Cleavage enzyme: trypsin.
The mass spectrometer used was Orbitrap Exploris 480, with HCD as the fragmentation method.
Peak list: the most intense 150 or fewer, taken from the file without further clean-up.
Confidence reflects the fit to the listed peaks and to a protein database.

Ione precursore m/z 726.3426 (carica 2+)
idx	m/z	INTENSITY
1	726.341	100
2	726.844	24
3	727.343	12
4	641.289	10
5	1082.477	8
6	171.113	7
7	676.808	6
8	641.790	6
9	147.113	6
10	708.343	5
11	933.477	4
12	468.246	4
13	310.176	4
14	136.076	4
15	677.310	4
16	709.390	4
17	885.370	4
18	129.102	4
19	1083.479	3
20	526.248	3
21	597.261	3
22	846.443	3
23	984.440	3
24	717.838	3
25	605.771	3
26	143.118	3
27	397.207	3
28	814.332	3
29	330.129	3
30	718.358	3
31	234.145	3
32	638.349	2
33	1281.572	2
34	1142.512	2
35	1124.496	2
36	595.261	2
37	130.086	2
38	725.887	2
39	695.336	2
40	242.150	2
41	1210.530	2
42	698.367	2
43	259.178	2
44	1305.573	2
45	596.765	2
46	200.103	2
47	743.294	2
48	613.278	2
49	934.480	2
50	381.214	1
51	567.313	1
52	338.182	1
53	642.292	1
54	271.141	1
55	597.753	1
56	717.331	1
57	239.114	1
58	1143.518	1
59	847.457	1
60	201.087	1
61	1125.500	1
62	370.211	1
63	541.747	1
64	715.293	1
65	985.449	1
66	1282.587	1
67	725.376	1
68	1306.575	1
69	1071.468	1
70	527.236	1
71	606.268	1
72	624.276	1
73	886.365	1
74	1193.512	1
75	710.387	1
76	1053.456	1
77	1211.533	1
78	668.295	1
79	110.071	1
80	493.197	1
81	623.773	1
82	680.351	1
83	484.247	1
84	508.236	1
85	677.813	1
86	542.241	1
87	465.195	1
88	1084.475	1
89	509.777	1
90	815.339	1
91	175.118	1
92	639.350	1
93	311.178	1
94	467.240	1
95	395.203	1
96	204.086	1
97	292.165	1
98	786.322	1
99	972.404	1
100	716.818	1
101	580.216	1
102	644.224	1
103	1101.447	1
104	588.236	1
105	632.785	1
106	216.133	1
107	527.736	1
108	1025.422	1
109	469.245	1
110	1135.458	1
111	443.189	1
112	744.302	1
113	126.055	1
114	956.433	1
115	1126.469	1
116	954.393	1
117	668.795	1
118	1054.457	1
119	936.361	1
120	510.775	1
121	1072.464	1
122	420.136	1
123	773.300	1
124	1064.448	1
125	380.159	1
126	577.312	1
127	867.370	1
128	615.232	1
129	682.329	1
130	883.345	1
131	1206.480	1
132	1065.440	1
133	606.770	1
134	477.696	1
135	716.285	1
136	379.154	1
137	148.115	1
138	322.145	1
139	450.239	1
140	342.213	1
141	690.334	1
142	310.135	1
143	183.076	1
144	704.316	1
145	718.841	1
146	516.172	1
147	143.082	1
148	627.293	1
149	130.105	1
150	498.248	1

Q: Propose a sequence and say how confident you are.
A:
1) VAAQC[Methylthio]SHAAVSAYK - 99%

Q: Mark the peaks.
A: 147.113 = y_1, 310.176 = y_2, 381.214 = y_3, 468.246 = y_4, 567.313 = y_5, 638.349 = y_6, 709.390 = y_7, 846.443 = y_8, 933.477 = y_9, 467.240 = y_9^2+, 1082.477 = y_10, 1210.530 = y_11, 605.771 = y_11^2+, 1281.572 = y_12, 641.289 = y_12^2+, 676.808 = y_13^2+, 171.113 = b_2, 242.150 = b_3, 370.211 = b_4, 743.294 = b_7, 814.332 = b_8, 885.370 = b_9, 443.189 = b_9^2+, 984.440 = b_10, 1071.468 = b_11, 1142.512 = b_12, 1305.573 = b_13, 129.102 = y_1-18, 130.086 = y_1-17, 292.165 = y_2-18, 450.239 = y_4-18, 1193.512 = y_11-17, 596.765 = y_11-18^2+, 597.261 = y_11-17^2+, 668.295 = y_13-17^2+, 1053.456 = b_11-18, 527.236 = b_11-18^2+, 1124.496 = b_12-18, 143.118 = a_2, 342.213 = a_4, 717.331 = precursor-18^2+, 726.341 = precursor^2+, 143.082 = int(AA), 200.103 = int(AQ), 271.141 = int(AAQ), 420.136 = int(AAQC[Methylthio]), 110.071 = immonium H, 136.076 = immonium Y, 130.105 = y_1-18 isotope, 148.115 = y_1 isotope, 311.178 = y_2 isotope, 469.245 = y_4 isotope, 527.736 = b_11-18^2+ isotope, 606.268 = y_11^2+ isotope, 606.770 = y_11^2+ 2nd isotope, 639.350 = y_6 isotope, 641.790 = y_12^2+ isotope, 642.292 = y_12^2+ 2nd isotope, 668.795 = y_13-17^2+ isotope, 677.310 = y_13^2+ isotope, 677.813 = y_13^2+ 2nd isotope, 710.387 = y_7 isotope, 726.844 = precursor^2+ isotope, 727.343 = precursor^2+ 2nd isotope, 744.302 = b_7 isotope, 815.339 = b_8 isotope, 934.480 = y_9 isotope, 985.449 = b_10 isotope, 1054.457 = b_11-18 isotope, 1072.464 = b_11 isotope, 1083.479 = y_10 isotope, 1084.475 = y_10 2nd isotope, 1125.500 = b_12-18 isotope, 1143.518 = b_12 isotope, 1211.533 = y_11 isotope, 1306.575 = b_13 isotope

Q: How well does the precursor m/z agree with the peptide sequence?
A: A theoretical m/z of 726.3421 puts the error at +0.6 ppm.